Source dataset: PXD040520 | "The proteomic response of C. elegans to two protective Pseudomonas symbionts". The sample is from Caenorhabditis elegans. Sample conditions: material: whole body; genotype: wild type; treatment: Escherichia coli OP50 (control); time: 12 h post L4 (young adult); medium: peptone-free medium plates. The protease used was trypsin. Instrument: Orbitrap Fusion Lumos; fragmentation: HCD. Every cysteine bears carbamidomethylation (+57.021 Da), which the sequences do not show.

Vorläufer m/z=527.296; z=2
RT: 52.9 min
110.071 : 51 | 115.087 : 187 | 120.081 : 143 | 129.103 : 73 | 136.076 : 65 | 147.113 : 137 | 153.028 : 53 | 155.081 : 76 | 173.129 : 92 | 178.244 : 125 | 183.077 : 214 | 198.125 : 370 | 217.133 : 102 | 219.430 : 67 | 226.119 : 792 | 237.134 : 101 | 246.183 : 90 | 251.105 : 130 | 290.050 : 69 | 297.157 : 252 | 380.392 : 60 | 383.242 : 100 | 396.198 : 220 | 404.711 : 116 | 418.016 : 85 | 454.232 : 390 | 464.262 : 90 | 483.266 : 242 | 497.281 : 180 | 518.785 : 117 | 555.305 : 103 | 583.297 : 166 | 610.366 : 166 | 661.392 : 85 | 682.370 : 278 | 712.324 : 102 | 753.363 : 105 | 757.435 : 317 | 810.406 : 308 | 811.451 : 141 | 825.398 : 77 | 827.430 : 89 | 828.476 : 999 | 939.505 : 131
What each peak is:
ion	m/z
y1	147.113
y2	246.183
y3	383.242
y4	497.281
y5	610.366
y6	757.435
y7	828.476
b2	226.119
b3	297.157
b7++	404.711
y1-H2O	129.103
y7-NH3	811.451
y8-NH3	939.505
b7-NH3++	396.198
a2	198.125
prec-NH3++	518.785
int HV	237.134
int LNHV	464.262
imm H	110.071
imm F	120.081
Interpretation: [Delta:H(2)C(2)]-AQAFLNHVK
Match probability: 85%
Next best: other - 15%
Monoisotopic mass: 1052.5767 Da
Bonds covered: 7 of 8
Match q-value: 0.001
From protein: Large ribosomal subunit protein uL22 (rpl-17, Q9BL19)
Protein's organism: Caenorhabditis elegans
Order not shown by the fragments: A1-Q2